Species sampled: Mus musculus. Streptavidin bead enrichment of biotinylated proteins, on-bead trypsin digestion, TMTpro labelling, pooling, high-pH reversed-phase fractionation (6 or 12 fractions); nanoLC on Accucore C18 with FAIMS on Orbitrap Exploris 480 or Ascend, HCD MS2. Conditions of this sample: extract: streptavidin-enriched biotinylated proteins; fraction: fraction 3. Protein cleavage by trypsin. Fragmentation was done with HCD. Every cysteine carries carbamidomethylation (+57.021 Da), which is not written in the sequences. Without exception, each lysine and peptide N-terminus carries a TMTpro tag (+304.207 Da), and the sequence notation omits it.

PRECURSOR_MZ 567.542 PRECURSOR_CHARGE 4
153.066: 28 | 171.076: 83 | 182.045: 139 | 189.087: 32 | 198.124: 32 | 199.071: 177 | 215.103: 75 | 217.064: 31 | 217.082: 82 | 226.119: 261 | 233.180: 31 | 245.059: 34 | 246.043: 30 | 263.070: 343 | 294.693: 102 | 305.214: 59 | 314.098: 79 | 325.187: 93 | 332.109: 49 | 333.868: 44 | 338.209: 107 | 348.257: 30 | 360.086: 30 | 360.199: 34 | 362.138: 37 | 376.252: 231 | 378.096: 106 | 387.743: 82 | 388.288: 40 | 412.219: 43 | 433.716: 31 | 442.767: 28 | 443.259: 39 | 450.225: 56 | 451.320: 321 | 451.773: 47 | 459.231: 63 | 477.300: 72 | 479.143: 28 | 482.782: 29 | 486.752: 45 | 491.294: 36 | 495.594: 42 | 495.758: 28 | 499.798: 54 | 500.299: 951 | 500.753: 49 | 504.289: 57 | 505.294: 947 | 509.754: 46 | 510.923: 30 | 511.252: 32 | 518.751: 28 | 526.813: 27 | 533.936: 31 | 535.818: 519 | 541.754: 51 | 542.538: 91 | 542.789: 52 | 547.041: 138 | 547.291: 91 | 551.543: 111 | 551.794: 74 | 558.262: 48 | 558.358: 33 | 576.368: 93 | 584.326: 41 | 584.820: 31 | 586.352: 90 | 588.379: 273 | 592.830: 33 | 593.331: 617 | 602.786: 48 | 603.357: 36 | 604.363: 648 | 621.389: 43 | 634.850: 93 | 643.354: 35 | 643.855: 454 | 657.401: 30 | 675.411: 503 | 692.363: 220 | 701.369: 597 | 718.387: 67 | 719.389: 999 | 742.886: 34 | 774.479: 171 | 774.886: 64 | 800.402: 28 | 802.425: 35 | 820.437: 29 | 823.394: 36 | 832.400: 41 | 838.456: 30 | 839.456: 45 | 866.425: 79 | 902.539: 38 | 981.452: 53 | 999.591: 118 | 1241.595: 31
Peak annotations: 451.32 is y1 +K, 588.38 is y2 +H, 294.69 is y2²⁺, 675.41 is y3 +S, 338.21 is y3²⁺, 774.48 is y4 +V, 387.74 is y4²⁺, 902.54 is y5 +Q, 451.77 is y5²⁺, 999.59 is y6 +P, 500.30 is y6²⁺, 333.87 is y6³⁺, 535.82 is y7²⁺ +A, 593.33 is y8²⁺ +D, 643.86 is y9²⁺ +T, 701.37 is y10²⁺ +D, 774.89 is y11²⁺ +M(ox), 832.40 is y12²⁺ +D, 376.25 is b1 +A, 505.29 is b2 +E, 604.36 is b3 +V, 719.39 is b4 +D, 866.43 is b5 +M(ox), 981.45 is b6 +D, 657.40 is y3-H2O, 442.77 is y5-H2O²⁺, 443.26 is y5-NH3²⁺, 491.29 is y6-H2O²⁺, 526.81 is y7-H2O²⁺, 584.33 is y8-H2O²⁺, 584.82 is y8-NH3²⁺, 634.85 is y9-H2O²⁺, 692.36 is y10-H2O²⁺, 742.89 is y11-CH4SO²⁺, 800.40 is y12-CH4SO²⁺, 823.39 is y12-H2O²⁺, 586.35 is b3-H2O, 802.43 is b5-CH4SO, 348.26 is a1, 477.30 is a2, 576.37 is a3, 551.54 is precursor-CH4SO⁴⁺, 189.09 is internal DT-CO, 198.12 is internal PQ-CO, 199.07 is internal DT-H2O, 215.10 is internal VD, 217.08 is internal DT, 226.12 is internal PQ, 263.07 is internal DM(ox), 314.10 is internal DTD-H2O, 325.19 is internal PQV, 332.11 is internal DTD, 362.14 is internal VDM(ox), 378.10 is internal DM(ox)D, 412.22 is internal PQVS, 479.14 is internal DM(ox)DT, 305.21 is intact tag, 551.79 is precursor-CH4SO⁴⁺ iso1
Assignment: AEVDM(ox)DTDAPQVSHK
Match probability: 99%
Formula: C83[13C]14H157N21[15N]4O34S; Calculated monoisotopic mass: 2266.1397 Da; Matched intensity: 84%; Protein's organism: Mus musculus; Observed mass: 2266.139 Da; Residues the ladder does not order: none